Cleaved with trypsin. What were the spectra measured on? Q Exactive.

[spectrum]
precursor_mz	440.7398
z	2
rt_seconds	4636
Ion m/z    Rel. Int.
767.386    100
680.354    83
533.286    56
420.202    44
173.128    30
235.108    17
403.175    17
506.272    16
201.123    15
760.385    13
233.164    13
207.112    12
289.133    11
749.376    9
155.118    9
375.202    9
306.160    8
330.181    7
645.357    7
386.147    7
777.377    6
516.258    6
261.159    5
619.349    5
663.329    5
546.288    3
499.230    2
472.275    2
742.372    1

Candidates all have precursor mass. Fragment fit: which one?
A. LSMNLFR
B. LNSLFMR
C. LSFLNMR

C fits best.

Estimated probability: 99%
Ion assignments: a2 = 173.128; b2 = 201.123; int. SF-CO = 207.112; int. FL-CO = 233.164; int. SF = 235.108; int. FL = 261.159; y2-NH3 = 289.133; y2 = 306.160; b3-H2O = 330.181; int. FLN = 375.202; y3-NH3 = 403.175; y3 = 420.202; y4-NH3 = 516.258; y4 = 533.286; y5-NH3 = 663.329; y5 = 680.354; y6-H2O = 749.376; y6 = 767.386